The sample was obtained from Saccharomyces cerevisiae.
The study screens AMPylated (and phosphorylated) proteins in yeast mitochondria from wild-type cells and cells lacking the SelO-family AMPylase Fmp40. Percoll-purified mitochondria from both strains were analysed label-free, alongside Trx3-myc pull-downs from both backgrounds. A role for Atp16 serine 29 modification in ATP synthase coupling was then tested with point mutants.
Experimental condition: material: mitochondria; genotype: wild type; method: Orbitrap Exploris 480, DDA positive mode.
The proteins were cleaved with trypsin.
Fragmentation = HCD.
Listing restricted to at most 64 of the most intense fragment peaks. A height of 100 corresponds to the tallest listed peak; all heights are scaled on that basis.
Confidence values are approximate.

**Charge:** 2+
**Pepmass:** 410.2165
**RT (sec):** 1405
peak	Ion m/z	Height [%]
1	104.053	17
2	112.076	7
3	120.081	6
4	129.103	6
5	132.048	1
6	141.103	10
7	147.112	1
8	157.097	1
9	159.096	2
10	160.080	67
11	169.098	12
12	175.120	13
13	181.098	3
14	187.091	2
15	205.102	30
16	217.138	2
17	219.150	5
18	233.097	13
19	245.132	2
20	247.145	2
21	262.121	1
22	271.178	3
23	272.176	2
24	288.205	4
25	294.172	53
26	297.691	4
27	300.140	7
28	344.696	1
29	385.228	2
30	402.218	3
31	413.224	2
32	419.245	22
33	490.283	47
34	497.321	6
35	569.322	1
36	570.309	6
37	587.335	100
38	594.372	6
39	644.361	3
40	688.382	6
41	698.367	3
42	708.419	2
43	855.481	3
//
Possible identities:
  MTPAMIR	very strong
PTMs: none; Elemental formula: C34H62N10O9S2; Precursor error: +5.1 ppm; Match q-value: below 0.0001; Protein: Cytochrome c oxidase assembly factor 3, mitochondrial (COA3, Q3E7B2); Position in protein: 16-22; Residues the ladder does not order: none
Identified fragments:
| m/z | ion |
|---|---|
| 104.053 | immonium M |
| 141.103 | internal PA-CO |
| 169.098 | internal PA |
| 175.120 | y1+ |
| 205.102 | a2+ |
| 217.138 | internal MI-CO |
| 233.097 | b2+ |
| 245.132 | internal MI |
| 271.178 | y2-NH3+ |
| 288.205 | y2+ |
| 294.172 | y5++ |
| 300.140 | internal PAM |
| 344.696 | y6++ |
| 402.218 | y3-NH3+ |
| 413.224 | internal PAMI |
| 419.245 | y3+ |
| 490.283 | y4+ |
| 570.309 | y5-NH3+ |
| 587.335 | y5+ |
| 688.382 | y6+ |